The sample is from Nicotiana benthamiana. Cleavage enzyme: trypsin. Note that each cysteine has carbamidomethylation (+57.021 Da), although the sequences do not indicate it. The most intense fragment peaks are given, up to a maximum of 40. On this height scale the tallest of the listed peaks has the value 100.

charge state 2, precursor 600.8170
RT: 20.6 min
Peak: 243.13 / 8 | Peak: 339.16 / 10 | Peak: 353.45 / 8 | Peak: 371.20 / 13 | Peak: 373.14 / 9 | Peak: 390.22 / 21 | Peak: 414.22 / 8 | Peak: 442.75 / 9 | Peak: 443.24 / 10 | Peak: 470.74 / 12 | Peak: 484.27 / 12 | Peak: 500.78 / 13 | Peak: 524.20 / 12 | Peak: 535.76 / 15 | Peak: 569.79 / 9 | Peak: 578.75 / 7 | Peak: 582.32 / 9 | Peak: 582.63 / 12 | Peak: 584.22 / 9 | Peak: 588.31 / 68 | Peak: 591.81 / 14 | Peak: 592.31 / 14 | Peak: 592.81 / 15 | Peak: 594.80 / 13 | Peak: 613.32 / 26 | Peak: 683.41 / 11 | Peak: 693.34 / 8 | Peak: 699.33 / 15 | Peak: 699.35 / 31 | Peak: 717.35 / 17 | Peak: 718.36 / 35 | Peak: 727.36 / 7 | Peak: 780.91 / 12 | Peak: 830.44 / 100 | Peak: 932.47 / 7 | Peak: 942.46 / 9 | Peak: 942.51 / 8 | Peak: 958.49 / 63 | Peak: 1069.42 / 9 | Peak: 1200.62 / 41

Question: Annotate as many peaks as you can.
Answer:
390.22  y3 +GWK
588.31  y5 +PT
717.35  y6 +E
830.44  y7 +I
958.49  y8 +Q
243.13  b2 +IE
371.20  b3 +Q
484.27  b4 +I
613.32  b5 +E
699.35  y6-H2O
535.76  y9-NH3 2+
693.34  b6-NH3
591.81  p-H2O 2+
592.31  p-NH3 2+
1200.62  p
592.81  p-NH3 2+ iso1

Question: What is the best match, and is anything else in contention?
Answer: IEQIEPTGWK
ID confidence: 0.99

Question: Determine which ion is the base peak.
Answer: At m/z 830.44 the ion is y7, which denotes the last 7 residues (IEPTGWK), charge 1+.